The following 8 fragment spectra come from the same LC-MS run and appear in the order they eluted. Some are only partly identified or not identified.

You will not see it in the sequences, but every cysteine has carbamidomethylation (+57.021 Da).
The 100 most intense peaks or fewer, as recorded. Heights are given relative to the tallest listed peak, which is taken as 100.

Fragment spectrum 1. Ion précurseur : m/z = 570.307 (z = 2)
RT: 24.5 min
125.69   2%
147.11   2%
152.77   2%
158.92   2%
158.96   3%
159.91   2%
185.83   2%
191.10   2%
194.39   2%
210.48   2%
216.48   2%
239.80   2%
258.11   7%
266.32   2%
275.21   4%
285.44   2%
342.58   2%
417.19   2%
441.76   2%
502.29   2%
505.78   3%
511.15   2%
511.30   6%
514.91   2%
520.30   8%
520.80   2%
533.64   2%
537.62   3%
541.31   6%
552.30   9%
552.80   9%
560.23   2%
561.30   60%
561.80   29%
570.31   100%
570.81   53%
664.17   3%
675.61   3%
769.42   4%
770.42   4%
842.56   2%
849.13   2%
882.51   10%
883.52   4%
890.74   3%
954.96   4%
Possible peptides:
  EQLK[Succinyl]EHKK | 90%
PTMs: succinylation on K4
Elemental formula: C49H82N14O17
Measured neutral mass: 1138.599 Da
Annotation: 147.11 is y1 | 258.11 is b2 | 275.21 is y2 | 441.76 is y6++ | 505.78 is y7++ | 541.31 is y4 | 561.30 is prec-H2O++ | 561.80 is prec-H2O++ 13C | 570.31 is prec++ | 570.81 is prec++ 13C | 769.42 is y5 | 770.42 is y5 13C | 882.51 is y6 | 883.52 is y6 13C

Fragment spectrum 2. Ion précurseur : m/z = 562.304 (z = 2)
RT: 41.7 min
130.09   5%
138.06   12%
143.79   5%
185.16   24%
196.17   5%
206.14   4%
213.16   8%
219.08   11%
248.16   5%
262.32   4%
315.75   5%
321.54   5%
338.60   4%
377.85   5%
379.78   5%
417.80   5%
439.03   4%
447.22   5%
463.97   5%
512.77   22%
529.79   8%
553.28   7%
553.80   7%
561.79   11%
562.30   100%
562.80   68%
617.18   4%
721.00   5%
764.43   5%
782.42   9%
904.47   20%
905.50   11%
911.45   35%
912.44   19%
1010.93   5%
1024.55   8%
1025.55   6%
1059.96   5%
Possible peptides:
  VLEDKYGATK | 60%
Measured neutral mass: 1122.593 Da
Annotation: 130.09 is y1-NH3 | 185.16 is a2 | 213.16 is b2 | 248.16 is y2 | 447.22 is y8-H2O++ | 512.77 is y9++ | 553.80 is prec-NH3++ | 562.30 is prec++ | 562.80 is prec++ 13C | 782.42 is y7 | 911.45 is y8 | 1024.55 is y9 | 1025.55 is y9 13C

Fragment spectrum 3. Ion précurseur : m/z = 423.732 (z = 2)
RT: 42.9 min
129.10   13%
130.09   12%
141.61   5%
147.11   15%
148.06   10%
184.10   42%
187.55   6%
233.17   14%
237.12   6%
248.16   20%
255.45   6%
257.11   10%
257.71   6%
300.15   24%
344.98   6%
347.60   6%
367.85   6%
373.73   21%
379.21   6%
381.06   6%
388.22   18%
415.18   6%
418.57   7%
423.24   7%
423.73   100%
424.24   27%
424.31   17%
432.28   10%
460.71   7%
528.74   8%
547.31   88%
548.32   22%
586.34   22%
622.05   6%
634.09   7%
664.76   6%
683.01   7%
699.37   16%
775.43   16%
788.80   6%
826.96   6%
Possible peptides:
  AK[Succinyl]DALTK | 85%
PTMs: succinylation on K2
Elemental formula: C36H63N9O14
Measured neutral mass: 845.449 Da
Annotation: 129.10 is y1-H2O | 130.09 is y1-NH3 | 147.11 is y1 | 248.16 is y2 | 300.15 is b2 | 379.21 is y6-H2O++ | 388.22 is y6++ | 415.18 is b3 | 423.73 is prec++ | 424.24 is prec++ 13C | 432.28 is y4 | 547.31 is y5 | 548.32 is y5 13C | 775.43 is y6

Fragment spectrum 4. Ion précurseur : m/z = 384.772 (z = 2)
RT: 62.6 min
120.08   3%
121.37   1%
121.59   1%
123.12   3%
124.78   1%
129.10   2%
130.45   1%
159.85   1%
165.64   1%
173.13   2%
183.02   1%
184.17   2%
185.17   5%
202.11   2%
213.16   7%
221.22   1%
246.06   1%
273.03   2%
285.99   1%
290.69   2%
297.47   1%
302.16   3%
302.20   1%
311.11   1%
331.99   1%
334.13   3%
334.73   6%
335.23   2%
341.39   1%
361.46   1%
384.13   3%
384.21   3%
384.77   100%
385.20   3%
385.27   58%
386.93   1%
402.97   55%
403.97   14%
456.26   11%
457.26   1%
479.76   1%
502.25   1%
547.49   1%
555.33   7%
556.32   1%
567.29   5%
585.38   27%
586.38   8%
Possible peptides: unidentified
Measured neutral mass: 767.529 Da

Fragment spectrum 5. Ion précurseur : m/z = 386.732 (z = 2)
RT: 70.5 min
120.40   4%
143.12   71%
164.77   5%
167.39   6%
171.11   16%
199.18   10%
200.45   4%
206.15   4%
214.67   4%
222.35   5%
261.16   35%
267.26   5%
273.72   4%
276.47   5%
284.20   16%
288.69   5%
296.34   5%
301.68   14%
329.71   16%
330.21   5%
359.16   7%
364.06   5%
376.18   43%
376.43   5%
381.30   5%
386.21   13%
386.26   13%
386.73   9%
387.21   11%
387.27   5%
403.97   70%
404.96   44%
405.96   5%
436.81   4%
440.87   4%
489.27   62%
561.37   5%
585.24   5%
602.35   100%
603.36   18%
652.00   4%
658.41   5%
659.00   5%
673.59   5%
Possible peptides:
  GLLIDNK | 60%
Measured neutral mass: 771.449 Da
Annotation: 143.12 is a2 | 171.11 is b2 | 261.16 is y2 | 284.20 is b3 | 301.68 is y5++ | 359.16 is y3-NH3 | 376.18 is y3 | 386.73 is prec++ | 489.27 is y4 | 602.35 is y5 | 603.36 is y5 13C

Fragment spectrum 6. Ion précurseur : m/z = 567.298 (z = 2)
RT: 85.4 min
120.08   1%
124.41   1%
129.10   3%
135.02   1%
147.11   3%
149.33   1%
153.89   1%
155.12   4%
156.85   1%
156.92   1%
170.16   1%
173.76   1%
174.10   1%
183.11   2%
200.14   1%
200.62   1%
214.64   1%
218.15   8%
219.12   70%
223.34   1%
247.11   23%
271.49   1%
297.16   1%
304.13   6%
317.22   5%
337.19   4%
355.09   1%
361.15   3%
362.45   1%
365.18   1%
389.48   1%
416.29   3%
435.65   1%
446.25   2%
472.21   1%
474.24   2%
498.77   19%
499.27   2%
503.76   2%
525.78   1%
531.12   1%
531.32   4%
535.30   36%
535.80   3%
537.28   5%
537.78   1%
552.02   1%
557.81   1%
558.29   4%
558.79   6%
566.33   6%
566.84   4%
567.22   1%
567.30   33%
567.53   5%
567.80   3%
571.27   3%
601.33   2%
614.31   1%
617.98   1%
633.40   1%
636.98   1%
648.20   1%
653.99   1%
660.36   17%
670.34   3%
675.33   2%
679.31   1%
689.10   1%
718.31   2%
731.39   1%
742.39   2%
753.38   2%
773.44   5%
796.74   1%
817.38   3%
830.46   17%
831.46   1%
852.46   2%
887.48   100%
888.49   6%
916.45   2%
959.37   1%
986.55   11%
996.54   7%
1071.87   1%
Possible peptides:
  M[Oxidation]GEALAK[Succinyl]VAK | 50%
Measured neutral mass: 1132.581 Da
Annotation: 129.10 is y1-H2O | 147.11 is y1 | 200.14 is y2-H2O | 218.15 is y2 | 317.22 is y3 | 535.30 is prec-CH4SO++ | 535.80 is prec-CH4SO++ 13C | 558.29 is prec-H2O++ | 558.79 is prec-NH3++ | 567.30 is prec++ | 567.80 is prec++ 13C | 753.38 is b7-CH4SO | 817.38 is b7 | 916.45 is b8 | 986.55 is y9

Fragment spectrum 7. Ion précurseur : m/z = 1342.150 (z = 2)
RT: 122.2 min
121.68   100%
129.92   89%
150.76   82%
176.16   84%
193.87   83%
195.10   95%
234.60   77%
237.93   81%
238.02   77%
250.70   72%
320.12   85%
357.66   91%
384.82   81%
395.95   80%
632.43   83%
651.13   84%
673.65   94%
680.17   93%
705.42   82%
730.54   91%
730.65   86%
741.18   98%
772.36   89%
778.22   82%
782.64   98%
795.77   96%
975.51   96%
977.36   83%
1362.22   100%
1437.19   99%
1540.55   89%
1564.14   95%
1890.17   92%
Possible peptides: no confident match
Measured neutral mass: 2682.285 Da

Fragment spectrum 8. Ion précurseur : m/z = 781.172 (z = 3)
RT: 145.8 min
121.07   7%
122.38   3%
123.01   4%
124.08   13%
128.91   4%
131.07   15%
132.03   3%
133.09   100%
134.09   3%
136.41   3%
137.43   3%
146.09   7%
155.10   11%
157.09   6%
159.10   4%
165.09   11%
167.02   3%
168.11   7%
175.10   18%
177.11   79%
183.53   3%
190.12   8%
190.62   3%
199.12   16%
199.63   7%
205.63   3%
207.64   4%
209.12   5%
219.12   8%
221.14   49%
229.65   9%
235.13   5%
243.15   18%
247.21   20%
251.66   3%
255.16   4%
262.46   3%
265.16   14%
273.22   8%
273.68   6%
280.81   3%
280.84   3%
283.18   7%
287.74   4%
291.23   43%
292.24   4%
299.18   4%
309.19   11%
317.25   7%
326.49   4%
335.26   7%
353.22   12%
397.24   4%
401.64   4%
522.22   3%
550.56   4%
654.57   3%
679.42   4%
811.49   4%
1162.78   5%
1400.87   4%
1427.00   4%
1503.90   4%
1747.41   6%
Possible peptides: no reliable match
Measured neutral mass: 2340.494 Da

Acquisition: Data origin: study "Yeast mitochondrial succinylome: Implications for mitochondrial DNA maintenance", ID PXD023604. The sample originates from Saccharomyces cerevisiae. Experimental condition: material: mitochondria (mitoplasts); genotype: wild type; extract: anti-succinyllysine enrichment. Proteins were cut into peptides with trypsin. The instrument was LTQ Orbitrap Elite, and the fragmentation method was HCD.